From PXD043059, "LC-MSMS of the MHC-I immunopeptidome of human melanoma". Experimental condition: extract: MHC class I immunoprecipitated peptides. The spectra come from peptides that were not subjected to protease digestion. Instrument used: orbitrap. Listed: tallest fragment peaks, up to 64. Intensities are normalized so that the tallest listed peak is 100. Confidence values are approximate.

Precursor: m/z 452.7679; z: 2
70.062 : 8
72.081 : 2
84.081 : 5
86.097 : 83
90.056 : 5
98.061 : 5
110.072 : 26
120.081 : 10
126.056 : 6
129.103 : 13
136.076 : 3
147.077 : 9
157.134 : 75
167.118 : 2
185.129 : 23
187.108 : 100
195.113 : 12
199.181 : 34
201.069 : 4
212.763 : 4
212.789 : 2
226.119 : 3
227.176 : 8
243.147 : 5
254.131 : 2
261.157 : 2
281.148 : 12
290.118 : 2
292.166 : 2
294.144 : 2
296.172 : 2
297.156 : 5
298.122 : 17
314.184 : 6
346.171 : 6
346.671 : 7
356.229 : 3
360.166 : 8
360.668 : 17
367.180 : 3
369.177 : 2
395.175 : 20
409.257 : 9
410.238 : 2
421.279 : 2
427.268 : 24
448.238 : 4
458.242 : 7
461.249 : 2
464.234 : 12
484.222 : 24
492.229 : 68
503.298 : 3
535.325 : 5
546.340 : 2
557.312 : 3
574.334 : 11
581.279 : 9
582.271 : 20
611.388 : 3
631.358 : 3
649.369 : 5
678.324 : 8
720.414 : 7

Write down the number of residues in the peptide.
Number of residues: 9.

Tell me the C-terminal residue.
That is alanine (A).

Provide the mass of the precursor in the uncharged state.
In daltons, 903.521, from (m/z − 1.00728) × 2.

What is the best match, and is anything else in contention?
ALANKLFGA (confidence 99%)

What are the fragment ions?
84.081 [imm. K-17], 86.097 [imm. L/I], 90.056 [y1], 120.081 [imm. F], 147.077 [y2], 157.134 [a2], 167.118 [b2-18], 185.129 [b2], 294.144 [y3], 314.184 [internal-ANK], 356.229 [internal-NKL], 427.268 [internal-LANK], 503.298 [internal-NKLF], 535.325 [y5], 611.388 [b6], 649.369 [y6], 720.414 [y7]

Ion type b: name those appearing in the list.
b2 and b6.

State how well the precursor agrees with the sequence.
Calculated m/z: 452.7662; error: +3.8 ppm.

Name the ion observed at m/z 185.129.
What appears at m/z 185.129 is b2, namely the first 2 residues (AL), charge 1+.